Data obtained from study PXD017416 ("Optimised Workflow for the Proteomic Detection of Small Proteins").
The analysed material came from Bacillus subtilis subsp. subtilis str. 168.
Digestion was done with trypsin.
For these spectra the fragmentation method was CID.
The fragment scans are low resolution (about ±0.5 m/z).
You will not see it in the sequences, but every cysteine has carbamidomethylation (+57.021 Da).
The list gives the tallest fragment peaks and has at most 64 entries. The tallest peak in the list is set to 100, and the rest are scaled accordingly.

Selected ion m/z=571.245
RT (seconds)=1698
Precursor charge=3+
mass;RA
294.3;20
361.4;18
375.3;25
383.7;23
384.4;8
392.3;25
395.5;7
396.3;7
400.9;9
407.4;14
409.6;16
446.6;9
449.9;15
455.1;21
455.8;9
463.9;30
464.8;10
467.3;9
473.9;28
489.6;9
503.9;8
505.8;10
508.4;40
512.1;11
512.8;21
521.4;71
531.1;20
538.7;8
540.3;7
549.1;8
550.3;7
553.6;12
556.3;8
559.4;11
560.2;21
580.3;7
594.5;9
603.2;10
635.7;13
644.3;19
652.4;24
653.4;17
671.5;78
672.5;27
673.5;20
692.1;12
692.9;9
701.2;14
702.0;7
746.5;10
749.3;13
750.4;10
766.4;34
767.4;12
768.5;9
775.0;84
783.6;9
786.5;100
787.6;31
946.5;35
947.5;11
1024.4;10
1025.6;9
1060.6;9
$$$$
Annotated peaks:
294.3  y2
383.7  b6^2
407.4  y3
463.9  b7^2
473.9  y7^2
508.4  y4
521.4  b8^2
531.1  y8^2
644.3  b10-H2O^2
652.4  b5
671.5  y5
672.5  y5 M+1
746.5  y11^2
766.4  b6
767.4  b6 M+1
775.0  y12^2
783.6  b12^2
786.5  y6
787.6  y6 M+1
946.5  y7
947.5  y7 M+1
1060.6  y8
Peptide matches: {"YGRCDNCDYTLFK": "99%"}
Mods: only the fixed ones | Molecular formula: C73H106N20O24S2 | Intensity explained: 59% | Bonds covered: 10 of 12 | Order taken from the database: R3-D5